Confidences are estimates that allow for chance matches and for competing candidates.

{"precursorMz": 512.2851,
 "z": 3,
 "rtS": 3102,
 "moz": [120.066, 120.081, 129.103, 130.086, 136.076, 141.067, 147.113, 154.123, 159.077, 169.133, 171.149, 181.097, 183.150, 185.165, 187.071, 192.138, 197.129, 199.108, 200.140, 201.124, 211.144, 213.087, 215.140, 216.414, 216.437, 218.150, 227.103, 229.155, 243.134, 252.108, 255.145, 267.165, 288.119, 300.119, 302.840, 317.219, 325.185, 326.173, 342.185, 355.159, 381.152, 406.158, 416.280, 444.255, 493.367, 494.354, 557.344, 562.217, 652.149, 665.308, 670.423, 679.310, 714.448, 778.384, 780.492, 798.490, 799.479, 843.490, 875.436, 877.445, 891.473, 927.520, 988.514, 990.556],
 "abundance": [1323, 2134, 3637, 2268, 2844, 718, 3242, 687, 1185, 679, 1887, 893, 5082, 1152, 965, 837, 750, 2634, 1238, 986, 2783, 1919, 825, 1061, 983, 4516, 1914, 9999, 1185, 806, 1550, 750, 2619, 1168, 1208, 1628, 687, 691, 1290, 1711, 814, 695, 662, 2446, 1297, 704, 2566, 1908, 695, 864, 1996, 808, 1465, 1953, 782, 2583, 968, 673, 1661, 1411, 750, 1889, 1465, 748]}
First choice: MPLVGGHEGAGIVVAK
Probability correct: 90%
Close rivals: n/a
PTMs: none; Chemical formula: C68H115N19O19S; Mass error: -0.2 ppm; Cleavages seen: 7 of 15; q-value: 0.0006; Measured neutral mass: 1533.833 Da; Order taken from the database: M1-L3, V4-H7, G9-I12
Peak identities:
y1-H2O	129.103
y1-NH3	130.086
y1	147.113
y2-H2O	200.140
y2-NH3	201.124
y2	218.150
y3	317.219
b3	342.185
y4	416.280
y8	714.448
y9	843.490

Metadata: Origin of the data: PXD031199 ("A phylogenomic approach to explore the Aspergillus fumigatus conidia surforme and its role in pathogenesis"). Experimental condition: material: conidial surface peptides (trypsin shaving); medium: potato dextrose agar. Enzyme: trypsin. The spectra were recorded on Q Exactive HF.